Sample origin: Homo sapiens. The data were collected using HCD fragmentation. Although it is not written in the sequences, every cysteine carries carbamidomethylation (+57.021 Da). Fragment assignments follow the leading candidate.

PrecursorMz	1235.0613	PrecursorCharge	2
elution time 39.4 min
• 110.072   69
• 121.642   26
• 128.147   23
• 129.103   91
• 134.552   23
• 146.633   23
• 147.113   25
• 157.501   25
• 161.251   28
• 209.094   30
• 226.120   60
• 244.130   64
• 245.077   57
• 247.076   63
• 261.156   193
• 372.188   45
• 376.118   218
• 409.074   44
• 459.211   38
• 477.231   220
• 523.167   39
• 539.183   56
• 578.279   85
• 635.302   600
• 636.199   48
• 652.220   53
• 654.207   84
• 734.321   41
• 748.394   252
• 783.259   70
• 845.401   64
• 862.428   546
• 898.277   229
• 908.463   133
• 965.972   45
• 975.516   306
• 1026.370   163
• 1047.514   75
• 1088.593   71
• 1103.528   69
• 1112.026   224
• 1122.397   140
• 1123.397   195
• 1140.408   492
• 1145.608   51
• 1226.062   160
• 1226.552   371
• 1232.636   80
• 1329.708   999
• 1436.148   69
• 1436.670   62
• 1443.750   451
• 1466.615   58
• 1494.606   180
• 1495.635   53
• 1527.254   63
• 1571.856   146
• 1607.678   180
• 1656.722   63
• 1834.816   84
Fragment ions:
147.11,y1
261.16,y2
477.23,y4
578.28,y5
635.30,y6
748.39,y7
862.43,y8
975.52,y9
1088.59,y10
1145.61,y11
1232.64,y12
1329.71,y13
1443.75,y14
1571.86,y15
908.46,y17++
965.97,y18++
1047.51,y19++
1112.03,y20++
247.08,b2
376.12,b3
539.18,b4
654.21,b5
783.26,b6
898.28,b7
1026.37,b8
1140.41,b9
1494.61,b13
1607.68,b14
1834.82,b16
129.10,y1-H2O
244.13,y2-NH3
372.19,y3-H2O
459.21,y4-H2O
845.40,y8-NH3
1103.53,y20-NH3++
636.20,b5-H2O
1122.40,b9-H2O
1123.40,b9-NH3
1466.62,a13
1226.06,precursor-H2O++
1226.55,precursor-NH3++
245.08,int DE
523.17,int DEYD
Peptide call: MDEYDEDKNPSGIINLGTSENK - high, 99%
Calculated mass: 2468.1013 Da
Error: +2.7 ppm
Matched intensity: 91%
Backbone bonds with an ion: 19 of 21
Order not shown by the fragments: M1-D2, S19-E20